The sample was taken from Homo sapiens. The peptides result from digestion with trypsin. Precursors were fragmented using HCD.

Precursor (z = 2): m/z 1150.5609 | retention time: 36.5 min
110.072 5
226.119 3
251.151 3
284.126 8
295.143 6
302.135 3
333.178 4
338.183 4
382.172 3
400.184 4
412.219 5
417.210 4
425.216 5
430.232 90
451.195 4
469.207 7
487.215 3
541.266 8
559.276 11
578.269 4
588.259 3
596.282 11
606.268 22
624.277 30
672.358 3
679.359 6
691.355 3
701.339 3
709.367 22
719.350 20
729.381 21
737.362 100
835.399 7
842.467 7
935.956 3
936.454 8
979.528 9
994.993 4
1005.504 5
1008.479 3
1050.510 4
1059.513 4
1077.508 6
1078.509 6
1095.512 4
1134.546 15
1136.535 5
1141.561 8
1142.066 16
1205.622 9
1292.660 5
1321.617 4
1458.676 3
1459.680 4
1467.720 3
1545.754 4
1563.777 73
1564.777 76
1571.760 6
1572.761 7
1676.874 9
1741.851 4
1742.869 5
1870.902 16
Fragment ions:
333.178,y3 +GEK
430.232,y4 +P
559.276,y5 +E
672.358,y6 +L
729.381,y7 +G
842.467,y8 +L
979.528,y9 +H
1205.622,y11 +PE
1292.660,y12 +S
1563.777,y15 +PSS
1676.874,y16 +L
400.184,b4
487.215,b5 +S
624.277,b6 +H
737.362,b7 +L
1008.479,b10 +PSS
1095.512,b11 +S
1321.617,b13 +PE
1458.676,b14 +H
1571.760,b15 +L
1741.851,b17 +GL
1870.902,b18 +E
935.956,b18++
1077.508,b21++ +PGE
412.219,y4-H2O
541.266,y5-H2O
1545.754,y15-H2O
295.143,b3-H2O
382.172,b4-H2O
469.207,b5-H2O
606.268,b6-H2O
719.350,b7-H2O
596.282,a6
709.367,a7
1141.561,parent-H2O++
1142.066,parent-NH3++
226.119,internal PQ
251.151,internal HL
284.126,internal EPG
338.183,internal SHL
425.216,internal SSHL
451.195,internal SPEH
110.072,imm(H)
1459.680,b14 isotope
1564.777,y15 isotope
1572.761,b15 isotope
1742.869,b17 isotope
ID: SPQSSHLPSSSPEHLGLEPGEK
Confidence: 99%
Monoisotopic mass: 2299.1081 Da | Share of listed intensity explained: 89% | Species: Homo sapiens | Measured neutral mass: 2299.107 Da